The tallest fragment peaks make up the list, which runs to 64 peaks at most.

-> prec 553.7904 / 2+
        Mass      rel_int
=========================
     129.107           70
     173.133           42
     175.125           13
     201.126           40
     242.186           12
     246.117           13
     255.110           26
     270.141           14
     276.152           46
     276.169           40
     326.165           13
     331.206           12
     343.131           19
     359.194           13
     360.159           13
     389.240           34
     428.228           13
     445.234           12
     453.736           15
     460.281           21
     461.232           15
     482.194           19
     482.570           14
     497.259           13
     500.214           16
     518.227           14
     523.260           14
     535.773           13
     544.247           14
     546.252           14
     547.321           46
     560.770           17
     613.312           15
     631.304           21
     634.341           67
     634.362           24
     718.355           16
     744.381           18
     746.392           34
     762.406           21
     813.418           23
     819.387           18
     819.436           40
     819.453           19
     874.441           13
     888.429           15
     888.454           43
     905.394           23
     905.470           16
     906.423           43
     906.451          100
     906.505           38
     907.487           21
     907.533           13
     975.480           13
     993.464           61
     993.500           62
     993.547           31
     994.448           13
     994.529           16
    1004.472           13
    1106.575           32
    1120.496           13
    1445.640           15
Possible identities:
1. LSSGQSSALKE - confident, 99%
PTMs: none; Chemical formula: C45H79N13O19; Theoretical neutral mass: 1105.5615 Da; Precursor error: +4.3 ppm; Share of listed intensity explained: 48%
Annotated peaks:
m/z 276.152: y2 +KE
m/z 389.240: y3 +L
m/z 460.281: y4 +A
m/z 547.321: y5 +S
m/z 634.341: y6 +S
m/z 762.406: y7 +Q
m/z 819.436: y8 +G
m/z 906.451: y9 +S
m/z 453.736: y9^2+
m/z 993.500: y10 +S
m/z 497.259: y10^2+
m/z 201.126: b2 +LS
m/z 718.355: b8
m/z 744.381: y7-H2O
m/z 888.454: y9-H2O
m/z 445.234: y9-NH3^2+
m/z 975.480: y10-H2O
m/z 270.141: b3-H2O
m/z 813.418: b9-H2O
m/z 173.133: a2
m/z 1106.575: p
m/z 242.186: int. LK
m/z 246.117: int. SSA
m/z 359.194: int. SSAL
m/z 360.159: int. SSGQ

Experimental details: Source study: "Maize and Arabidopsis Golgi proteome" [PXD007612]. The study covers Arabidopsis thaliana and Zea mays. Sucrose-gradient flotation centrifugation of membranes, optional free-flow electrophoresis fractionation, acetone precipitation, overnight trypsin digestion; nanoLC on C18 ChromXP trap and analytical columns (120 min) coupled to a TripleTOF 5600 plus. Peptides were produced with trypsin as the protease. Instrument = TripleTOF 5600.